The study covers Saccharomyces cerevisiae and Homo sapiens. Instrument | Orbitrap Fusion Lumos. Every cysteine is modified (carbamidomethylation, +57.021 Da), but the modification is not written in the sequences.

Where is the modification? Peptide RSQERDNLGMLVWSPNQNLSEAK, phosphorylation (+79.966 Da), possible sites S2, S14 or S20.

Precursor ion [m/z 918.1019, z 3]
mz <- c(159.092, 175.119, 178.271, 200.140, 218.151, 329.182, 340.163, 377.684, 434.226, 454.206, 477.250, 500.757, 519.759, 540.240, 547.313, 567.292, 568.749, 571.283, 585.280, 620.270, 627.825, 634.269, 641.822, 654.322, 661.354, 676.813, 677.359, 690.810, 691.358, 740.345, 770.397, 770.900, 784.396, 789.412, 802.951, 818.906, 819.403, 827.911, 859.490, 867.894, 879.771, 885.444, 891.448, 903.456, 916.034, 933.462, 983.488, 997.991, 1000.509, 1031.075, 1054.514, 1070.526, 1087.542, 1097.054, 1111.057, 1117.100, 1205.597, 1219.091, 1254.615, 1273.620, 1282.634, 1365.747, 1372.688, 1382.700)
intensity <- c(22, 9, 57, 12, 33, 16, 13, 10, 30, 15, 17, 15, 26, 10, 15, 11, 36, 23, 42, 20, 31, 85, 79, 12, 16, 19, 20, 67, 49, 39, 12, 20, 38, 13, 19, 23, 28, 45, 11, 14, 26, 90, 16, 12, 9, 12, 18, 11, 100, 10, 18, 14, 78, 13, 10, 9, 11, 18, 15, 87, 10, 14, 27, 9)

The location is S2: RS(ph)QERDNLGMLVWSPNQNLSEAK. Take b10²⁺ at 634.269, y10 at 1087.542 and y11 at 1273.620: this evidence fits S2 and not S14. Fits S2, not S20: b10²⁺ at 634.269, y9 at 1000.509 and y11 at 1273.620.

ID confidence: 0.99
Annotation:
mz,ion
159.092,W immonium
200.140,y2-H2O
218.151,y2
329.182,y3-H2O
340.163,internal PNQ
377.684,b6-H3PO4²⁺
434.226,y4
454.206,internal PNQN
500.757,y9²⁺
519.759,b9-H3PO4²⁺
540.240,b8²⁺
547.313,y5
567.292,internal PNQNL
568.749,b9²⁺
585.280,b10-H3PO4²⁺
634.269,b10²⁺
641.822,b11-H3PO4²⁺
654.322,internal PNQNLS
661.354,y6
690.810,b11²⁺
691.358,b12-H3PO4²⁺
740.345,b12²⁺
784.396,b13-H3PO4²⁺
789.412,y7
827.911,b14-H3PO4²⁺
867.894,b14-H2O²⁺
885.444,p-H3PO4³⁺
903.456,y8
933.462,b16-H3PO4²⁺
983.488,y9-NH3
1000.509,y9
1054.514,b18-H3PO4²⁺
1087.542,y10
1111.057,b19-H3PO4²⁺
1219.091,b21-H3PO4²⁺
1254.615,b22-H3PO4²⁺
1273.620,y11
1282.634,b11-H3PO4
1372.688,y12